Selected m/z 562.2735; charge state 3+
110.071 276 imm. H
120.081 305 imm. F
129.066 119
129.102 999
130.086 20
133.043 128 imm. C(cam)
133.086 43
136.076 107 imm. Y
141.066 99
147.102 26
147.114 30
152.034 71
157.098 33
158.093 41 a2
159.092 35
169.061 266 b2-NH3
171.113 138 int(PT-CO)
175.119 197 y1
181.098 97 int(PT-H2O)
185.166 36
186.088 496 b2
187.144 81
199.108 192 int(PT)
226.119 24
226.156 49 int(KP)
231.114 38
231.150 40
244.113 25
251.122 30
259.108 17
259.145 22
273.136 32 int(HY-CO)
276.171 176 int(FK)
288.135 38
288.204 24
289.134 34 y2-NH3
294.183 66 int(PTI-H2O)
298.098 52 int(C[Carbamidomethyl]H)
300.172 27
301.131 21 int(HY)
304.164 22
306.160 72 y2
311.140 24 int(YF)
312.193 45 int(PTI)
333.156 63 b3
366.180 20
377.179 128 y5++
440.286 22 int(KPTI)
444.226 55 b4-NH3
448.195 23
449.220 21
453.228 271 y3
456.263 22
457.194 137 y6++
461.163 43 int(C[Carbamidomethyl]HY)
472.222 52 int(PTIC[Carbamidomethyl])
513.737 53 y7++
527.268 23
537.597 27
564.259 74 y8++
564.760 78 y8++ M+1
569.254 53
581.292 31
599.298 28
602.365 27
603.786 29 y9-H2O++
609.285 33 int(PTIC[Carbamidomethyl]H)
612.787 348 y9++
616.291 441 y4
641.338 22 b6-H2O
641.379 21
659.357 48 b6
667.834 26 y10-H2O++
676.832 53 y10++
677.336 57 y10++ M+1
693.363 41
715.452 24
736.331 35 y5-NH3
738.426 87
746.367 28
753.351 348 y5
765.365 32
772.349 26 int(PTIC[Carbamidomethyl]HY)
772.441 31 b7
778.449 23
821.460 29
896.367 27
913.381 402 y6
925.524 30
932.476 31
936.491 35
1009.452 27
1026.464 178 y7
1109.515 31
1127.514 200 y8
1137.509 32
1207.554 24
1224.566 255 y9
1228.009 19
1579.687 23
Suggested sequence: GQFKPTIC[Carbamidomethyl]HYFMR - 0.99
Modifications: carbamidomethylation on C8
Monoisotopic mass: 1683.8014 Da
Backbone bonds with an ion: 11 of 12
From protein: NAD-dependent protein deacetylase sirtuin-2 (SIRT2, Q8IXJ6)
Residues: 141-153
Organism: Homo sapiens
Measured neutral mass: 1683.799 Da
Stretches of unproven order: G1-Q2

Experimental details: The sample analysed here came from Homo sapiens. Recorded for this sample: clinical group: histologically normal; time: adult; material: frontal cortex; extract: basic reversed-phase peptide fractionation; method: basic reversed-phase fractionation, LTQ Orbitrap Elite; fraction: 02. Dissociation method: HCD.